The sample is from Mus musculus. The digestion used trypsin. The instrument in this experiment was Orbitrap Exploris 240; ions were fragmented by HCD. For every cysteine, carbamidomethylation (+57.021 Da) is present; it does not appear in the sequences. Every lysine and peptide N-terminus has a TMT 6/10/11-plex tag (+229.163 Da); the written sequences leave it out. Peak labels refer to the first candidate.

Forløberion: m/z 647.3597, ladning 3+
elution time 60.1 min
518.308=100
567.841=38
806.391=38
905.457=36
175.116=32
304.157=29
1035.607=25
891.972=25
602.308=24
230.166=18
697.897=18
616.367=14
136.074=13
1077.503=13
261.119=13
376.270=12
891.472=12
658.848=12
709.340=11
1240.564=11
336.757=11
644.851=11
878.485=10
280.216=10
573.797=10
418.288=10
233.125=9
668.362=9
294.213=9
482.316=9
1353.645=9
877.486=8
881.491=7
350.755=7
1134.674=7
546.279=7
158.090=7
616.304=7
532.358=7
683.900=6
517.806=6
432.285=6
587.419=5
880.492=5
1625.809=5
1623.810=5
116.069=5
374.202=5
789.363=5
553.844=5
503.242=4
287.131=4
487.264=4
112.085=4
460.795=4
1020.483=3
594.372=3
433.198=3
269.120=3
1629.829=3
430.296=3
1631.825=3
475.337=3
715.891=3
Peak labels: 518.31 = b5++, 567.84 = b6++, 806.39 = y6+, 905.46 = y7+, 175.12 = y1+, 304.16 = y2+, 1035.61 = b5+, 230.17 = whole tag, 697.90 = b8++, 616.37 = b7++, 136.07 = Imm-Y, 1077.50 = y9+, 261.12 = int. PY, 709.34 = y5+, 1240.56 = y10+, 233.13 = int. PY-CO, 294.21 = b1++, 1353.65 = y11+, 350.76 = b2++, 1134.67 = b6+, 546.28 = y4+, 158.09 = y1-NH3+, 432.29 = b3++, 587.42 = b1+, 374.20 = int. PYI, 789.36 = y6-NH3+, 503.24 = int. PYIE, 287.13 = y2-NH3+, 112.09 = Imm-R-NH3, 460.80 = b4++, 1020.48 = y8+, 433.20 = y3+
Peptide call: KLYGDVPYIEER - 99%
Theoretical neutral mass: 1939.0821 Da
Matched intensity: 67%
Bond coverage: 11 of 11
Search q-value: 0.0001
Neutral mass: 1939.057 Da